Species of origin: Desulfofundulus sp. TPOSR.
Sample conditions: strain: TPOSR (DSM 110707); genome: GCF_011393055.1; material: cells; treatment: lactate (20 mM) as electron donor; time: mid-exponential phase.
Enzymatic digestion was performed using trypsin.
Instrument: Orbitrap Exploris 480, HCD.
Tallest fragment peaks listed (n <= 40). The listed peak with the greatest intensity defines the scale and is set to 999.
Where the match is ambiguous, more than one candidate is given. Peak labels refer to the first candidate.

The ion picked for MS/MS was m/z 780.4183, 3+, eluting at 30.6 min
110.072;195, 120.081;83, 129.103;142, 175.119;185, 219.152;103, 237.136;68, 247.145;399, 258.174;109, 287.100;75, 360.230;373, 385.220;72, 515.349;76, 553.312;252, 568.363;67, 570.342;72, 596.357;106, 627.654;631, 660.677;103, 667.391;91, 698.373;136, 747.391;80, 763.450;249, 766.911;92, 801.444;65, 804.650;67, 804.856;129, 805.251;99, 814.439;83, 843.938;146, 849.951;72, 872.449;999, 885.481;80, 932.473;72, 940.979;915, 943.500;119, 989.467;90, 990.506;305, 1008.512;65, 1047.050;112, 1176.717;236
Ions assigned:
Imm-H: 110.072
Imm-F: 120.081
y1: 175.119
a2: 219.152
VH internal: 237.136
b2: 247.145
y4 2+: 258.174
b3: 360.230
y4: 515.349
a5: 568.363
b5: 596.357
y18 3+: 660.677
y19 3+: 698.373
y20 3+: 747.391
y15 2+: 843.938
y16 2+: 872.449
y17-NH3 2+: 932.473
y17 2+: 940.979
y18 2+: 990.506
y19 2+: 1047.050
Shortlist:
  VFLVHGEPSSMNVLAQDIARR | 0.90
Chemical formula: C102H167N31O30S | Monoisotopic mass: 2338.2216 Da | Precursor mass error: +4.9 ppm | Matched intensity: 62% | Bonds covered: 8 of 20 | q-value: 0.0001 | Protein match: Metallo-beta-lactamase family protein (SAMN02745219_00658, A0A1M6CFG6) | Order taken from the database: E7-D17, I18-R20